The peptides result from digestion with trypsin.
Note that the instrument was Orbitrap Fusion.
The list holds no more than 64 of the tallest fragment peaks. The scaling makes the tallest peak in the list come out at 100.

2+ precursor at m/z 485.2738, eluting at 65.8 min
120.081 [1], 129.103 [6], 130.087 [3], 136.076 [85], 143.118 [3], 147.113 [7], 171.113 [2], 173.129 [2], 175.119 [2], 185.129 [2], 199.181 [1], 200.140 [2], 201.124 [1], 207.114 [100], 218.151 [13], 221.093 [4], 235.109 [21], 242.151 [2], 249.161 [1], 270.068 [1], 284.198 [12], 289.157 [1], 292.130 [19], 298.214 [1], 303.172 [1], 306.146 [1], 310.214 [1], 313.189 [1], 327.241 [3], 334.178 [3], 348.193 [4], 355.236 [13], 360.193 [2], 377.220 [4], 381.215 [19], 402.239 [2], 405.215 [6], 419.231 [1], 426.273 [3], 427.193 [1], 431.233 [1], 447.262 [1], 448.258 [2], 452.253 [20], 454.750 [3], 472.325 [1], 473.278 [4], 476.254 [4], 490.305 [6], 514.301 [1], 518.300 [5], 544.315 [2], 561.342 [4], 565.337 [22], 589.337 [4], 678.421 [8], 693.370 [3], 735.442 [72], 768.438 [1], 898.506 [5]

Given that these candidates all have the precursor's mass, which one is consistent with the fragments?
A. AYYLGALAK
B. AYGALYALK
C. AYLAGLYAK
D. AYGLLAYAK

AYGLLAYAK (D).

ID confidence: high
What each peak is: [(129.103, "y1-H2O"), (130.087, "y1-NH3"), (136.076, "Imm-Y"), (143.118, "internal GL-CO"), (147.113, "y1"), (171.113, "internal GL"), (185.129, "internal LA"), (200.140, "y2-H2O"), (201.124, "y2-NH3"), (207.114, "a2"), (218.151, "y2"), (221.093, "internal YG"), (235.109, "b2"), (284.198, "internal GLL"), (292.130, "b3"), (298.214, "internal LLA"), (306.146, "internal AYA"), (334.178, "internal YGL"), (348.193, "internal LAY"), (355.236, "internal GLLA"), (377.220, "a4"), (381.215, "y3"), (405.215, "b4"), (419.231, "internal LAYA"), (447.262, "internal YGLL"), (452.253, "y4"), (490.305, "a5"), (518.300, "b5"), (561.342, "a6"), (565.337, "y5"), (589.337, "b6"), (678.421, "y6"), (735.442, "y7"), (898.506, "y8")]